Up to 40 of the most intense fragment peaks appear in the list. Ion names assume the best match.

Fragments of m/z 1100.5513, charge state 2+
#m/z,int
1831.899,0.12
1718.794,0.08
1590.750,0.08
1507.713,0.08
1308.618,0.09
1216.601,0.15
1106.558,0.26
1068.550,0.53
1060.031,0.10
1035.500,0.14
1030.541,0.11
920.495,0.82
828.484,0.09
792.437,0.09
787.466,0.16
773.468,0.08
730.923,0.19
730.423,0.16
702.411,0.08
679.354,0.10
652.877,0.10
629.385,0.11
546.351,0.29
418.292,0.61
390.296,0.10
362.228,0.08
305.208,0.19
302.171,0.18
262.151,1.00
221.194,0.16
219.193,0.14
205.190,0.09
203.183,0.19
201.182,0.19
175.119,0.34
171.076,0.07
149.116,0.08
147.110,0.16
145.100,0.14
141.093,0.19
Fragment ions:
175.12,y1 +R
679.35,y5
792.44,y6 +I
920.50,y7 +Q
1106.56,y9 +AN(deam)
1308.62,y11 +SD
1507.71,y13 +AQ
418.29,b1 +(itraq8)-L
546.35,b2 +Q
1590.75,y14-CH4SO
828.48,b5-CH4SO
1030.54,b7-CH4SO
1068.55,p-CH4SO²⁺
ID: (itraq8)-LQM(ox)AQSDAN(deam)QINNLYR
Match confidence: 95%
Could also be: none found
Modified residues: an iTRAQ 8-plex tag on the N-terminus, oxidation on M3 and deamidation on N9 | Monoisotopic mass: 2199.0897 Da | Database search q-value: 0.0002 | Observed mass: 2199.088 Da | Residues whose order the peaks leave open: A4-Q5, S6-D7, A8-N9, N12-Y15

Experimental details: Species sampled: Penaeus vannamei. Enzyme: trypsin. The instrument was Q Exactive HF.